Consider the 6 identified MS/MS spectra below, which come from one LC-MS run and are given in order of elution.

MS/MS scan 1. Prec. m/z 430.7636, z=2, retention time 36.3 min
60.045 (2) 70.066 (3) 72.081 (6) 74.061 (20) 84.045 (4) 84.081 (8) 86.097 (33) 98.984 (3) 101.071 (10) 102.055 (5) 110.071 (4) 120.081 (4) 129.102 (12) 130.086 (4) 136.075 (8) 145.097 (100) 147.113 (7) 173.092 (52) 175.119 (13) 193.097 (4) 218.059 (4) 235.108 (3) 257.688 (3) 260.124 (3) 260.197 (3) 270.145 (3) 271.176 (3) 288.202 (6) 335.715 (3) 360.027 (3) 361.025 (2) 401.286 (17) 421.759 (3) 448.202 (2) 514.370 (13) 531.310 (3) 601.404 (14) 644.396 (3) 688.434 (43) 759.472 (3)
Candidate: TASSIILR
Certainty: 0.99
Lower-ranked matches: none found
Identified fragments: 60.05 S immonium; 74.06 a1; 86.10 L/I immonium; 145.10 a2; 173.09 b2; 175.12 y1; 257.69 y4^2+; 260.12 b3; 271.18 y2-17; 288.20 y2; 335.72 y6-18^2+; 401.29 y3; 421.76 prec-18^2+; 514.37 y4; 601.40 y5; 688.43 y6; 759.47 y7

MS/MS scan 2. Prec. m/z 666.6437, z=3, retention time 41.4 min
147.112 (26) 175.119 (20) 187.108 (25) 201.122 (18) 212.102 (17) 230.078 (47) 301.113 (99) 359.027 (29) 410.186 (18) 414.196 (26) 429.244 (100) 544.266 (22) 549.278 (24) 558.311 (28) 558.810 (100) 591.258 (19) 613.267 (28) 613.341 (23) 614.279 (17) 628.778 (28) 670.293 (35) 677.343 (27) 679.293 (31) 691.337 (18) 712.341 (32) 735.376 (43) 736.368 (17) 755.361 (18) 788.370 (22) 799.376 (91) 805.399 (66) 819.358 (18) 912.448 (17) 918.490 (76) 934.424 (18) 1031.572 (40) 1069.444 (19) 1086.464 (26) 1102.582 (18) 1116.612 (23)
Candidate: QKDADVAGDADISVQM[+15.9949]YR
Certainty: 0.90
Lower-ranked matches: none found
Identified fragments: 175.12 y1; 549.28 y4-64; 613.27 y4; 712.34 y5; 735.38 y6-64; 799.38 y6; 912.45 y7; 1069.44 b11-17; 1086.46 b11

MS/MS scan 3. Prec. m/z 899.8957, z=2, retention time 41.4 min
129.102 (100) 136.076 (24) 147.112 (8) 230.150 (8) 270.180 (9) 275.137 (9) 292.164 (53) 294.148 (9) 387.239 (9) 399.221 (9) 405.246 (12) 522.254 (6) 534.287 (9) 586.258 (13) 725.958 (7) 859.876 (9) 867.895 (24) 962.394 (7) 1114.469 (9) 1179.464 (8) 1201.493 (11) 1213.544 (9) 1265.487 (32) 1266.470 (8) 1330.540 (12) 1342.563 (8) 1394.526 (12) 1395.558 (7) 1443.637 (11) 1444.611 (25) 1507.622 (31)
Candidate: YKLESSENFDEYM[+15.9949]K
Certainty: 0.99
Lower-ranked matches: none found
Identified fragments: 129.10 y1-18; 136.08 Y immonium; 147.11 y1; 230.15 y2-64; 275.14 b2-17; 292.16 b2; 294.15 y2; 387.24 b3-18; 405.25 b3; 522.25 y4-64; 534.29 b4; 586.26 y4; 867.90 prec-64^2+; 962.39 y7; 1114.47 y9-64; 1201.49 y10-64; 1213.54 b10; 1265.49 y10; 1330.54 y11-64; 1342.56 b11; 1394.53 y11; 1507.62 y12

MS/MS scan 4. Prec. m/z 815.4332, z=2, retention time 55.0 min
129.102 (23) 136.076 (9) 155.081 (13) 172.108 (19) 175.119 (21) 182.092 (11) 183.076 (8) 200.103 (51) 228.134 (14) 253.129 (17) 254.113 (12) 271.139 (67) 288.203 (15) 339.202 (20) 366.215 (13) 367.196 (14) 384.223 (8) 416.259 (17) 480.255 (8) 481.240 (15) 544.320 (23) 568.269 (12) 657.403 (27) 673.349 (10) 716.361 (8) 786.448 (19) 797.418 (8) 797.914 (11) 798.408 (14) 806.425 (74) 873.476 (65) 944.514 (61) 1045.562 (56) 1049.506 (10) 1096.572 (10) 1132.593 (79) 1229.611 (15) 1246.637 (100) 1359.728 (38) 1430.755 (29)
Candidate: QAALNSTASELQQLR
Certainty: 0.99
Lower-ranked matches: none found
Identified fragments: 172.11 a2; 175.12 y1; 182.09 b2-18; 183.08 b2-17; 200.10 b2; 228.13 internal-LN; 253.13 b3-18; 254.11 b3-17; 271.14 b3; 288.20 y2; 366.22 b4-18; 367.20 b4-17; 384.22 b4; 416.26 y3; 480.26 b5-18; 481.24 b5-17; 544.32 y4; 568.27 b6-17; 657.40 y5; 786.45 y6; 806.43 prec-18^2+; 873.48 y7; 944.51 y8; 1045.56 y9; 1132.59 y10; 1229.61 y11-17; 1246.64 y11; 1359.73 y12; 1430.76 y13

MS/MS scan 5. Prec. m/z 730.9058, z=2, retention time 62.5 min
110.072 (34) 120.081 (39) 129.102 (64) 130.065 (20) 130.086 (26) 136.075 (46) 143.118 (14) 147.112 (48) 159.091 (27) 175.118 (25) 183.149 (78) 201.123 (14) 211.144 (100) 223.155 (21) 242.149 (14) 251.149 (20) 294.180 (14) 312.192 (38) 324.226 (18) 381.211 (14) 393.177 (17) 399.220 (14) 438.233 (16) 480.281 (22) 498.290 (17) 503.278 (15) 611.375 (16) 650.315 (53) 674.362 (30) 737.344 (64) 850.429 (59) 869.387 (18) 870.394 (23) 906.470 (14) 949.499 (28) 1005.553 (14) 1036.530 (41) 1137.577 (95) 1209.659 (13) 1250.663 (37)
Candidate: IPITSVISPDYQK
Certainty: 0.99
Lower-ranked matches: none found
Identified fragments: 129.10 y1-18; 130.09 y1-17; 136.08 Y immonium; 147.11 y1; 183.15 a2; 201.12 internal-IS; 211.14 b2; 294.18 internal-PIT-18; 312.19 internal-PIT; 324.23 b3; 399.22 internal-PITS; 438.23 y3; 498.29 internal-PITSV; 611.38 b6; 650.32 y5; 674.36 y12^2+; 737.34 y6; 850.43 y7; 949.50 y8; 1005.55 b10-18; 1036.53 y9; 1137.58 y10; 1250.66 y11

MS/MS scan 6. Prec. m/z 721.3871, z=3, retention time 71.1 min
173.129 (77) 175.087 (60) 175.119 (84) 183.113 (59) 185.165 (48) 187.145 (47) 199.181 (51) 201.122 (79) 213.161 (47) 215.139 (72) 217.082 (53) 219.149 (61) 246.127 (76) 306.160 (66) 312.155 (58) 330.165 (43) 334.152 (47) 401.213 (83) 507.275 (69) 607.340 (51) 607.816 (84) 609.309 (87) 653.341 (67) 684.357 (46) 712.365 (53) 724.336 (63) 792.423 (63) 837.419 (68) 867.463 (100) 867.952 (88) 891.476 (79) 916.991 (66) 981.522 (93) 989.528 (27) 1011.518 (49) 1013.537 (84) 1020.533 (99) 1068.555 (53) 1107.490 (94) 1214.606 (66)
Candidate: VTEVNELADKLLLDAHPER
Certainty: 0.90
Lower-ranked matches: none found
Identified fragments: 173.13 a2; 175.12 y1; 183.11 b2-18; 201.12 b2; 312.16 b3-18; 330.17 b3; 401.21 y3; 609.31 y5; 724.34 y6; 837.42 y7; 867.46 y15^2+; 916.99 y16^2+; 981.52 y17^2+

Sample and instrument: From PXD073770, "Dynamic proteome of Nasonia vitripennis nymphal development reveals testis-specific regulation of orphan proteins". Sample from Nasonia vitripennis. Digestion of the proteins employed trypsin. The mass spectrometer was Q Exactive HF.